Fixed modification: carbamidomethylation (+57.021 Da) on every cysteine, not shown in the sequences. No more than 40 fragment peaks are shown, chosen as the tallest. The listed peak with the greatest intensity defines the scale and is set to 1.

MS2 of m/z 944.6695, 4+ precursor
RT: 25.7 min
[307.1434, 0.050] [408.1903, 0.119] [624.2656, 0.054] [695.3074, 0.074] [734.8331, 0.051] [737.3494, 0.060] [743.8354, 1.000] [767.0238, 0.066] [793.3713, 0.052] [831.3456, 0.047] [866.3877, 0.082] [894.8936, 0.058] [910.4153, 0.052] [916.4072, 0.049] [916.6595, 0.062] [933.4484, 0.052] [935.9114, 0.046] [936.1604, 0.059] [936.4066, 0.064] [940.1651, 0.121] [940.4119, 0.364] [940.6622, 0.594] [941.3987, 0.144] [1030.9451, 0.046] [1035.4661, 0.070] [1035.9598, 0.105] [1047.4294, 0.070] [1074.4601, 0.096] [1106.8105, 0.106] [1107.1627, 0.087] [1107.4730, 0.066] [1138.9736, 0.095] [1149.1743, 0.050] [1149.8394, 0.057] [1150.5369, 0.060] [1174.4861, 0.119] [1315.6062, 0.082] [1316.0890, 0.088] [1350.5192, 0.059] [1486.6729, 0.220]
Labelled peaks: 307.1434 = y2 +CK | 408.1903 = y3 +T | 624.2656 = y5 +TD | 737.3494 = y6 +L | 866.3877 = y7 +E | 1035.4661 = y17^2 | 767.0238 = y19^3 +TK | 910.4153 = y23^3 | 1149.1743 = y29^3 | 831.3456 = b7 | 1047.4294 = b9 +SE | 940.1651 = p-H2O^4 | 940.4119 = p-NH3^4 | 940.6622 = p-NH3^4 iso1 | 1035.9598 = y17^2 iso1
Possible sequences:
* NSEKEQDSEVSEDTKSEEKETEENKELTDTCK, 0.90
Formula: C149H243N41O71S
Monoisotopic mass: 3774.6385 Da
Species: Homo sapiens

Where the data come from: The sample is from Homo sapiens. Conditions of this sample: material: peripheral blood mononuclear cell nuclear extract; treatment: none (nuclear proteome); extract: nuclear extract, FASP digest; method: label-free, SAX fractionation; fraction: SAX pH 3. Proteins were subjected to digestion with trypsin. Fragmentation = HCD.